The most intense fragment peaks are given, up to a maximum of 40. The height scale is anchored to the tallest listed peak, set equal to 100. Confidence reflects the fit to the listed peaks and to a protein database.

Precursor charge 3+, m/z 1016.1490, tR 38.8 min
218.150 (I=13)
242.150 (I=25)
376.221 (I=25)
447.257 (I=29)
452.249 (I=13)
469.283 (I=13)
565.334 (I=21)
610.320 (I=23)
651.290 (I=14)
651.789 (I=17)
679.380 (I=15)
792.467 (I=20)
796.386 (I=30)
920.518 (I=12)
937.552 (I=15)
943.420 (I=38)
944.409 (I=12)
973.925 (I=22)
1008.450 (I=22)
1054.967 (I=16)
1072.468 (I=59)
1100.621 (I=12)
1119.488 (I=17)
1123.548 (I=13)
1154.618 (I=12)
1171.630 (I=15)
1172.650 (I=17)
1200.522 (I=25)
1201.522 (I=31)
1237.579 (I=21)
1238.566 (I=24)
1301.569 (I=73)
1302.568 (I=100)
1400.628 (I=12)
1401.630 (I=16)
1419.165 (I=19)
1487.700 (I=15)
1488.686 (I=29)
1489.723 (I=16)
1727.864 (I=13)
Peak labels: 218.150 (y2+), 242.150 (b3+), 376.221 (y4+), 447.257 (y5+), 452.249 (b5-NH3+), 469.283 (b5+), 565.334 (b6-NH3+), 610.320 (y6+), 651.290 (y12++), 651.789 (y12++ isotope), 679.380 (b7-NH3+), 792.467 (b8-NH3+), 796.386 (y8+), 920.518 (b9-NH3+), 937.552 (b9+), 943.420 (y9+), 973.925 (y19++), 1072.468 (y10+), 1100.621 (b10+), 1119.488 (y21++), 1154.618 (b11-NH3+), 1200.522 (y11+), 1201.522 (y11+ isotope), 1237.579 (y12-CH4SO+), 1301.569 (y12+), 1302.568 (y12+ isotope), 1400.628 (y13+), 1401.630 (y13+ isotope), 1727.864 (b17-H2O+)
ID: GLALNLNLQYAN(deam)GN(deam)TSVTQEM(ox)DAYASAAK
Chance of being right: 85%
Runners-up: GLALNLNLQYAN(deam)GNTSVTQ(deam)EM(ox)DAYASAAK, probability 5%
Calculated mass: 3045.4237 Da; Precursor mass error: +0.5 ppm; Share of listed intensity explained: 79%; Neutral mass: 3045.425 Da; Stretches of unproven order: G1-A3, L4-N5, L6-L8, A11-S16, D22-A23, S26-A27, A28-K29

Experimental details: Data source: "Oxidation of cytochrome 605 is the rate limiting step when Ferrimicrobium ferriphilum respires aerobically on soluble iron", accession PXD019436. Biological source: Ferrimicrobium acidiphilum DSM 19497. Recorded for this sample: strain: DSM 19497; material: cells. Protease used: trypsin. Acquisition details: instrument Orbitrap Fusion, fragmentation HCD.